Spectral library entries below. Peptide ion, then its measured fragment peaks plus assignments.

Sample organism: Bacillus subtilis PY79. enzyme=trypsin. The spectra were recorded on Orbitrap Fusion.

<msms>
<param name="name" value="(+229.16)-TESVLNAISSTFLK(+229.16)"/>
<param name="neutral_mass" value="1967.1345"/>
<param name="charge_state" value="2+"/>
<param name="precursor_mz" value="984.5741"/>
<x>120.081 150.093 150.111 150.122 176.160 188.160 230.171 248.181 259.268 289.163 299.172 303.224 331.219 376.277 432.267 460.262 489.362 519.300 529.284 547.295 618.368 628.354 636.431 646.364 700.422 737.480 759.447 824.510 873.492 911.543 931.572 944.528 1024.628 1057.615 1095.665 1209.706 1742.029 1769.968 1827.037 1951.133</x>
<abundance>22 22 25 23 47 39 310 151 1000 43 22 30 60 177 34 116 70 41 31 215 97 31 48 170 26 34 118 46 164 92 24 140 34 49 21 35 21 65 25 22</abundance>
<ann>"imm(F)" "" "" "" "" "" "cleaved tag" "" "" "" "int(LNA)" "a1" "b1" "y1" "a2" "b2" "y2" "a3" "b3-H2O" "b3" "a4" "b4-H2O" "y3" "b4" "" "y4" "b5" "y5" "b6" "y6" "" "b7" "y7" "b8" "y8" "y9" "" "" "" ""</ann>
</msms>
Match confidence: 0.99